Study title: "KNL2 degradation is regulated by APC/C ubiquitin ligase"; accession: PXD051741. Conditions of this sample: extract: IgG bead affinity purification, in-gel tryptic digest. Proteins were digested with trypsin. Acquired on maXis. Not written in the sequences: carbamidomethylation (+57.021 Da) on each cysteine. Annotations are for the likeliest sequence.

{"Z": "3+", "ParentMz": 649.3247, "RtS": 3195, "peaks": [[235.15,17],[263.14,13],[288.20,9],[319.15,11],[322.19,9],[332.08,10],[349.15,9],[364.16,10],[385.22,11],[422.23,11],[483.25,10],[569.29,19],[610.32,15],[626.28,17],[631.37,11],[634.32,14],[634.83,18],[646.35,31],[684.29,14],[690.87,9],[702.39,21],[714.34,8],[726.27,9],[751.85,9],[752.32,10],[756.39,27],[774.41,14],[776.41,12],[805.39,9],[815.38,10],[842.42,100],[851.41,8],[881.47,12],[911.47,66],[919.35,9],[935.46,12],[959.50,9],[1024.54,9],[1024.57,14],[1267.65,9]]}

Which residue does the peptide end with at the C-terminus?
It is arginine (R).

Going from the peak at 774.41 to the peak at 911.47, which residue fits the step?
The distance between the peaks is 137.06, which fits the residue mass of histidine (H), 137.06.

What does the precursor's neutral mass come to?
Taking the proton mass 1.00728 off the m/z and then multiplying by 3 gives 1944.952 Da.

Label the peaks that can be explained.
mz,ion
646.35,y6
774.41,y7
911.47,y8
1267.65,y11
690.87,y12++
756.39,y13++
842.42,y15++
263.14,b2
805.39,y14-NH3++
235.15,a2

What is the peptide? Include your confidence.
YVGDMLGWLHQALASER
Match probability: 0.99

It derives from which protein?
Conserved oligomeric Golgi complex subunit 6 (COG6, Q6NMI3), residues 280 to 296; it is shared, with other genes numbering 2.

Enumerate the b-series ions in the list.
b2.

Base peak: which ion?
You are looking at y15++ at m/z 842.42, which corresponds to the last 15 residues (GDMLGWLHQALASER), charge 2+.